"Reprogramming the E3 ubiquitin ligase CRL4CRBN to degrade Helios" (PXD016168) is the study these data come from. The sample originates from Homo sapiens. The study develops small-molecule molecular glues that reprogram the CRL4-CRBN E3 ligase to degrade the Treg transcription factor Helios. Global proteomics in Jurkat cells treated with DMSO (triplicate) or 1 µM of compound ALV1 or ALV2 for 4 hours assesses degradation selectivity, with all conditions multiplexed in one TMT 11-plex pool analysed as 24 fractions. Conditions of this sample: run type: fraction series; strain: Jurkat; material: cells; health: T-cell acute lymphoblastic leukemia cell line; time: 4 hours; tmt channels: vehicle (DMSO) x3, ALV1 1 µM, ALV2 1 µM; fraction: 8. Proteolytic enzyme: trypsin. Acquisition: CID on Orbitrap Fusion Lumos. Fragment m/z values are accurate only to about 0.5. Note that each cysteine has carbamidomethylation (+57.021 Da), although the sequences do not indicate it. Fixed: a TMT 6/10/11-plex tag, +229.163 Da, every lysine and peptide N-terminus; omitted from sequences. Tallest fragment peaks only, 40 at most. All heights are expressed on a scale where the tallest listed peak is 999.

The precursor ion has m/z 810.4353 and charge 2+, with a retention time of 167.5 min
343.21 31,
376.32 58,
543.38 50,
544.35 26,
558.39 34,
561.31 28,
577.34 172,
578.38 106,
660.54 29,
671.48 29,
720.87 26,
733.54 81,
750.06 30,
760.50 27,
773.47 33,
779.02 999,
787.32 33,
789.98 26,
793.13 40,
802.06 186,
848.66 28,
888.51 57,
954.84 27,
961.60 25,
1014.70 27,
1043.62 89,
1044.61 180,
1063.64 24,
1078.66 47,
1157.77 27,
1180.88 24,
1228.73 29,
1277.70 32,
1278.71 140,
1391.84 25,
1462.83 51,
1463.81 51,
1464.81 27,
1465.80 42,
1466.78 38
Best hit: ISQLEQDLASMR
Posterior probability: 0.90
Also possible: none close
Modifications: only the fixed ones | Elemental formula: C65[13C]4H119N18[15N]O23S | Mass error: +0.6 ppm | Explained intensity: 21% | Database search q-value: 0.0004 | From protein: Sperm-associated antigen 5 (SPAG5, Q96R06) | Protein positions: 596-607 | Protein's organism: Homo sapiens | Order not fixed by the main ion series: S2-Q3, E5-D7, L8-R12
Fragment ions:
343.21 31 [b1],
376.32 58 [y3-NH3],
543.38 50 [unknown],
544.35 26 [unknown],
558.39 34 [b3],
561.31 28 [unknown],
577.34 172 [y5],
578.38 106 [unknown],
660.54 29 [unknown],
671.48 29 [b4],
720.87 26 [unknown],
733.54 81 [unknown],
750.06 30 [unknown],
760.50 27 [unknown],
773.47 33 [unknown],
779.02 999 [unknown],
787.32 33 [unknown],
789.98 26 [unknown],
793.13 40 [unknown],
802.06 186 [unknown],
848.66 28 [unknown],
888.51 57 [unknown],
954.84 27 [unknown],
961.60 25 [unknown],
1014.70 27 [unknown],
1043.62 89 [b7],
1044.61 180 [y9-H2O],
1063.64 24 [unknown],
1078.66 47 [unknown],
1157.77 27 [unknown],
1180.88 24 [unknown],
1228.73 29 [unknown],
1277.70 32 [y11],
1278.71 140 [unknown],
1391.84 25 [unknown],
1462.83 51 [unknown],
1463.81 51 [unknown],
1464.81 27 [unknown],
1465.80 42 [unknown],
1466.78 38 [unknown]